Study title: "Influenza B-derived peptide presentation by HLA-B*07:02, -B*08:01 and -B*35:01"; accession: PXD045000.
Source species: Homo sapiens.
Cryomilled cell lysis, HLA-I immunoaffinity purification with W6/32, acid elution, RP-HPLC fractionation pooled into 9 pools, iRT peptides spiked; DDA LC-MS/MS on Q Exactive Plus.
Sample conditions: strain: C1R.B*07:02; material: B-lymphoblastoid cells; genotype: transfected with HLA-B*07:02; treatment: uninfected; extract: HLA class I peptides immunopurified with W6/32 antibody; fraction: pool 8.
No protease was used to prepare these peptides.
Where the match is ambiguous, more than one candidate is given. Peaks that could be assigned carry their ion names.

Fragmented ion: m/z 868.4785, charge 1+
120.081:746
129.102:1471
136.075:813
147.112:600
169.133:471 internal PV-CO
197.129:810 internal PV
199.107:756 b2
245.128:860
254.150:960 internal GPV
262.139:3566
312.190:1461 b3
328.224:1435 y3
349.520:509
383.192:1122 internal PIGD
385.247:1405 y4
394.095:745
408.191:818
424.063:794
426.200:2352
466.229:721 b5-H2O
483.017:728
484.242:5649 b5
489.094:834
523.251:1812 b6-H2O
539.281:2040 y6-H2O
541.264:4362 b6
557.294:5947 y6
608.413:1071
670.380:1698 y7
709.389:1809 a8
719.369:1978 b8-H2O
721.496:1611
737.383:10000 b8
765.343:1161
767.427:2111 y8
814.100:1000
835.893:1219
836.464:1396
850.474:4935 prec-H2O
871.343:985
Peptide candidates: {"TPIGDGPVL": 0.99}
Calculated monoisotopic mass: 867.4702 Da
Mass error: +1.2 ppm
Matched intensity: 69%
From protein: Green fluorescent protein (GFP, P42212)
Location: 186-194
Protein's organism: Aequorea victoria
Observed mass: 867.471 Da
Residues the ladder does not order: G4-D5, P7-V8